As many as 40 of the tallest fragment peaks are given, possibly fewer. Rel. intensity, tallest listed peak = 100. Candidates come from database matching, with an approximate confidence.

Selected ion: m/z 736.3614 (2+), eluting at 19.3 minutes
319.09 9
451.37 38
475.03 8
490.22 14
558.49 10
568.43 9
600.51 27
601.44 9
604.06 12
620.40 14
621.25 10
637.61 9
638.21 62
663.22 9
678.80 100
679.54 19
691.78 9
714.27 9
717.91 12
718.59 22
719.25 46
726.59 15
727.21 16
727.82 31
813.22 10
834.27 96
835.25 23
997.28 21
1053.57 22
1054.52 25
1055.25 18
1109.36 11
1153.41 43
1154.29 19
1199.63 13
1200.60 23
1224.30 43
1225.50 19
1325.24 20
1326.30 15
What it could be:
  DRFATQDYGVATK (99%)
Calculated monoisotopic mass: 1470.7103 Da
Mass error: -1.4 ppm
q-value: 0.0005
Protein: Amino acid ABC transporter substrate-binding protein (PAAT family) (C8U37_11425, A0A2T5IHG3)
Organism: Trichococcus patagoniensis
Ion assignments: y12++ at 678.80; b7 at 834.27; y6 at 638.21; b6 at 719.25; b11 at 1224.30; b10 at 1153.41; b9 at 1054.52; b7 isotope at 835.25; y11 at 1200.60; y10 at 1053.57; b8 at 997.28; b10 isotope at 1154.29; p-H2O++ at 727.21; b4 at 490.22; y3 at 319.09; b12++ at 663.22; y5 at 475.03

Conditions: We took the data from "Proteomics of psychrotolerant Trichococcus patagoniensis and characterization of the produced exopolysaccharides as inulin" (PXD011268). The sample was prepared from Trichococcus patagoniensis. Conditions of this sample: strain: DSM 18806T; material: cells; treatment: growth at 30 °C; extract: French press lysate, in-gel tryptic digest; fraction: gel slice c. Digestion enzyme: trypsin. MS instrument: LTQ Orbitrap | fragmentation: CID. Fragment masses are of low resolution, good to about 0.5 m/z.